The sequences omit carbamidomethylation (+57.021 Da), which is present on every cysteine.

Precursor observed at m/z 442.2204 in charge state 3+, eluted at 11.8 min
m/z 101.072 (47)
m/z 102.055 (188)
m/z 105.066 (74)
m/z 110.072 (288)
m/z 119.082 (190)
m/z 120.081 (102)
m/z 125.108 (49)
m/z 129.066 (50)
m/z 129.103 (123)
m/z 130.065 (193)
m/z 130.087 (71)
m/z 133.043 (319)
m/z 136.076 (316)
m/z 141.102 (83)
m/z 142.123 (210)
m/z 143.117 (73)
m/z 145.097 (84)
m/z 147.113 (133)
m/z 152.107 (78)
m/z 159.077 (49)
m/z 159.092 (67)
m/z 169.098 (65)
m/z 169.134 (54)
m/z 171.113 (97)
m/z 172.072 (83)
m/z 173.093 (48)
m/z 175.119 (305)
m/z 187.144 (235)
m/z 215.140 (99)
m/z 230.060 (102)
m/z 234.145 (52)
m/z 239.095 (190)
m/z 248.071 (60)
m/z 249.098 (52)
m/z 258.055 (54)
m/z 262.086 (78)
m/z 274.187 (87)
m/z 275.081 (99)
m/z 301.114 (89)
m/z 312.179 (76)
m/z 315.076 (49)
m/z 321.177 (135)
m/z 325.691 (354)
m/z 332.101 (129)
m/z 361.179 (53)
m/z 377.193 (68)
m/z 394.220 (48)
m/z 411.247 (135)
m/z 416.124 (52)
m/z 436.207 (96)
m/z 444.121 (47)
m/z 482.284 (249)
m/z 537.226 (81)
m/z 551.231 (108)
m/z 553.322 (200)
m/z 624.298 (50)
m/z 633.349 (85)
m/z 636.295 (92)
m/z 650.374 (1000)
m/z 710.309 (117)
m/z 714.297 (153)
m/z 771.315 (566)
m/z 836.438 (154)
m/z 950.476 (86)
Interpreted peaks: 175.12 (y(1)) | 274.19 (y(2)) | 411.25 (y(3)) | 482.28 (y(4)) | 553.32 (y(5)) | 650.37 (y(6)) | 325.69 (y(6)^2+) | 836.44 (y(8)) | 950.48 (y(9)) | 215.14 (b(2)) | 394.22 (y(3)-17) | 633.35 (y(6)-17) | 187.14 (a(2)) | 301.11 (int(NGE)) | 332.10 (int(CNG)) | 377.19 (int(PAAH)) | 102.06 (Imm-E) | 110.07 (Imm-H) | 133.04 (Imm-C(cam))
Peptide call: LTCNGEPAAHVR [near certain]
Modified residues: only the fixed ones; Chemical formula: C54H89N19O18S; Bonds covered: 9 of 11; Observed mass: 1323.639 Da; Residues the ladder does not order: L1-T2, G5-E6

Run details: The peptides come from proteins digested with trypsin. How were the ions fragmented? By HCD.